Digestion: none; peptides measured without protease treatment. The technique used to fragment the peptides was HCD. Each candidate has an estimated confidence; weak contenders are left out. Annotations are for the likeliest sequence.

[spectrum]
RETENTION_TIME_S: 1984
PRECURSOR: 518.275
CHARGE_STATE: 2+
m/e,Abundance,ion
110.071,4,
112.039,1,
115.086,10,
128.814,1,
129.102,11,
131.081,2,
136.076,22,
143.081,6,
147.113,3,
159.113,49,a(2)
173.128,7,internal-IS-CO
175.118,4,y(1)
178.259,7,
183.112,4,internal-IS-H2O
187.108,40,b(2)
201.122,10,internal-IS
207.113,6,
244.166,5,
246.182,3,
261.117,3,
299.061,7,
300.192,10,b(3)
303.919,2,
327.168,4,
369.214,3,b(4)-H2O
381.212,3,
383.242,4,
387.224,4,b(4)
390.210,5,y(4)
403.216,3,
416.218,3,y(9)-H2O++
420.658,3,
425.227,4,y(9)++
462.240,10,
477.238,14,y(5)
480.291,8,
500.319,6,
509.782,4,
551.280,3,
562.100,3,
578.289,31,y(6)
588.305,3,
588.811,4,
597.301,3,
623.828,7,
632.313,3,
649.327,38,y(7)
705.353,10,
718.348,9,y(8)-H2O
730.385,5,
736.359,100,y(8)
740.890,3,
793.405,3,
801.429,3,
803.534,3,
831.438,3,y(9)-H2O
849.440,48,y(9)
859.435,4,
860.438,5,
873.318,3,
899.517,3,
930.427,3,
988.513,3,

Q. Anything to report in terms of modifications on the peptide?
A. No modification to report.

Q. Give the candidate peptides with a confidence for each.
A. {"SVISATSSAGR": "high"}

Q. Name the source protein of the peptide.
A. AP-5 complex subunit zeta-1 (AP5Z1, O43299), residues 275 to 285.

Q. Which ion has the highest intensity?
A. At m/z 736.359: y(8), corresponding to the last 8 residues (SATSSAGR), charge 1+.

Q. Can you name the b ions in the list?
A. b2, b3 and b4.

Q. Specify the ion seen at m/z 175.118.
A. For m/z 175.118, the assignment is y(1): the last residue (R), charge 1+.